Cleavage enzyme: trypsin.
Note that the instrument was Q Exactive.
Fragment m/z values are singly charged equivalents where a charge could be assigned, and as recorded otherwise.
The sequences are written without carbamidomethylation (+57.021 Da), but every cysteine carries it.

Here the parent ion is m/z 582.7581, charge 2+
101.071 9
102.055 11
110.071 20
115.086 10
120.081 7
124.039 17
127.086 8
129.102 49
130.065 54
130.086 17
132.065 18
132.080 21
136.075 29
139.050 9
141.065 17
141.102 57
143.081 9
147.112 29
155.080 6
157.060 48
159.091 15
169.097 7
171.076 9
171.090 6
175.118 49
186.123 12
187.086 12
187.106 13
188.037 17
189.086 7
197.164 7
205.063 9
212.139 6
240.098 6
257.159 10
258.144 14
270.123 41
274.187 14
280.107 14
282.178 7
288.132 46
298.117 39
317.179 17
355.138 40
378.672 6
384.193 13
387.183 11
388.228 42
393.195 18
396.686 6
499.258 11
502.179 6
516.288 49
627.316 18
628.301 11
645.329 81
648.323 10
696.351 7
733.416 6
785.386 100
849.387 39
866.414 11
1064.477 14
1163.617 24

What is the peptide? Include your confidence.
1. EWGM[+15.9949]EQNVR 99%

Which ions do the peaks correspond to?
175.118 y1, 274.187 y2, 388.228 y3, 516.288 y4, 645.329 y5, 396.686 y6^2, 849.387 y7, 257.159 y2-NH3, 499.258 y4-NH3, 627.316 y5-H2O, 628.301 y5-NH3, 785.386 y7-CH4SO, 298.117 b2-H2O, 355.138 b3-H2O, 502.179 b4-H2O, 102.055 a1, 288.132 a2, 101.071 imm Q, 159.091 imm W

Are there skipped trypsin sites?
It has none.

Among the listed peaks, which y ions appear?
y1, y2, y3, y4, y5, y6 and y7.

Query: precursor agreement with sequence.
Calculation gives m/z 582.7588, hence an error of -1.1 ppm.